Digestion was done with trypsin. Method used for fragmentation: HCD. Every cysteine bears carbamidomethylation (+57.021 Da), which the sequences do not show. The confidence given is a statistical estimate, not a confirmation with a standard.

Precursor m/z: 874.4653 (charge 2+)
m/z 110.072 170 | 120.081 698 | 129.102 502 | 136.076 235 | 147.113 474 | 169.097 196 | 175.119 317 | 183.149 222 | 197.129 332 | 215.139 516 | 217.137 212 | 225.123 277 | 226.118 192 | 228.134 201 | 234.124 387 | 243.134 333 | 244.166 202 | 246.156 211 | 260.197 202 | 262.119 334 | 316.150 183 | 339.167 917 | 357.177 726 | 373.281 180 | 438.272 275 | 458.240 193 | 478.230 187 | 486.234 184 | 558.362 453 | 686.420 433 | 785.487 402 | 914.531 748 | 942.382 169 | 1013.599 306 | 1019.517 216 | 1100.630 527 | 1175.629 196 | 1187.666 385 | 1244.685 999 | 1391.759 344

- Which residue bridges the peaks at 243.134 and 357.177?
  It works out to 114.043, which fits asparagine (N) (residue mass 114.043).

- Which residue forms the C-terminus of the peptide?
  Lysine (K).

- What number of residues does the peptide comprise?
  The peptide is 16 residues long.

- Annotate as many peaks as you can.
  147.113 y1 +K | 260.197 y2 +I | 373.281 y3 +L | 558.362 y5 +GQ | 686.420 y6 +Q | 785.487 y7 +V | 914.531 y8 +E | 1013.599 y9 +V | 1100.630 y10 +S | 1187.666 y11 +S | 1244.685 y12 +G | 1391.759 y13 +F | 243.134 b2 +EL | 357.177 b3 +N | 129.102 y1-H2O | 225.123 b2-H2O | 339.167 b3-H2O | 486.234 b4-H2O | 215.139 a2 | 228.134 int LN | 234.124 int NF-CO | 262.119 int NF | 316.150 int SVE | 120.081 immonium F

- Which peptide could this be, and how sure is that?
  1. ELNFGSSVEVQGQLIK	very high, 99%

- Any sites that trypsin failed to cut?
  Missed sites: 0.

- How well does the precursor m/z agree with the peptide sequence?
  The calculated m/z equals 874.4649; accordingly, the error equals +0.5 ppm.

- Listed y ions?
  y1, y2, y3, y5, y6, y7, y8, y9, y10, y11, y12 and y13.

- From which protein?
  Asparaginyl-tRNA synthetase (NARS2, Q96I59), residues 85 to 100.